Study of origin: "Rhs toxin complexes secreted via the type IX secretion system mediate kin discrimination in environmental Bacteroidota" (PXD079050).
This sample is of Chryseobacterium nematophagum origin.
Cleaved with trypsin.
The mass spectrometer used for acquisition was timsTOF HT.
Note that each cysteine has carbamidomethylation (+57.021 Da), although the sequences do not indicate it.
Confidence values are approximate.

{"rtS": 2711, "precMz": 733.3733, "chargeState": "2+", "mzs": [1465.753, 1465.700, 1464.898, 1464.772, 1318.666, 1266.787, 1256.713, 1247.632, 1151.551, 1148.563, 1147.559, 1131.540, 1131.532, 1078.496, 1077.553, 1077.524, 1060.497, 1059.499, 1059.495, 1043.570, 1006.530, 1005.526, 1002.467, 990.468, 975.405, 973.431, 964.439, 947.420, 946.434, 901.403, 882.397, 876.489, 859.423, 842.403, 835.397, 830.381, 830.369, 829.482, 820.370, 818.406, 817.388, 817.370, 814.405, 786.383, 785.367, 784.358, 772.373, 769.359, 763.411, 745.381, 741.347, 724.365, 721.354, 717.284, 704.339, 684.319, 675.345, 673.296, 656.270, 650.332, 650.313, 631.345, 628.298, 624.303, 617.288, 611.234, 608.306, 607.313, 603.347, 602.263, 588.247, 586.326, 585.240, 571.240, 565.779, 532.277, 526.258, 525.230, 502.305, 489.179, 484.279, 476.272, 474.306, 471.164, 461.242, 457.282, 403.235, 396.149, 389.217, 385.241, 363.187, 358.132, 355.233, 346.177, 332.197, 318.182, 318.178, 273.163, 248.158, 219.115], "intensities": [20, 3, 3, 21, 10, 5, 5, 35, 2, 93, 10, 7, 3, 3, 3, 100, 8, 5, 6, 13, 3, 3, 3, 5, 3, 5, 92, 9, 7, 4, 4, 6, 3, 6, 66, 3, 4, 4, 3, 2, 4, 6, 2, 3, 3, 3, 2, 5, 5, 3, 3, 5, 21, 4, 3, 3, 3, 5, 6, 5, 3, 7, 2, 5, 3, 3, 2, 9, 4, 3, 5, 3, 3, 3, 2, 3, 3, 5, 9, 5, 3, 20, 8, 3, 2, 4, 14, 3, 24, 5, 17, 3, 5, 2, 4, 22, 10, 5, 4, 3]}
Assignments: 248.158 is y2, 363.187 is y3, 476.272 is y4, 607.313 is y5, 721.354 is y6, 835.397 is y7, 964.439 is y8, 1077.524 is y9, 1148.563 is y10, 1247.632 is y11, 1318.666 is y12, 219.115 is b2, 318.182 is b3, 389.217 is b4, 502.305 is b5, 631.345 is b6, 745.381 is b7, 859.423 is b8, 990.468 is b9, 817.388 is y7-H2O, 946.434 is y8-H2O, 947.420 is y8-NH3, 1059.499 is y9-H2O, 1060.497 is y9-NH3, 1131.532 is y10-NH3, 565.779 is y10-H2O 2+, 842.403 is b8-NH3, 973.431 is b9-NH3, 474.306 is a5, 603.347 is a6, 724.365 is precursor-H2O 2+, 355.233 is int(AVAL), 489.179 is int(ENNM)
Candidate: FAVALENNMLDTK
Reliability: almost certain, 99%
Elemental formula: C64H104N16O21S | Precursor error: +2.6 ppm | Explained intensity: 67% | Backbone bonds with an ion: 11 of 12 | Taxon: Chryseobacterium nematophagum | Neutral mass: 1464.732 Da | Order not shown by the fragments: T12-K13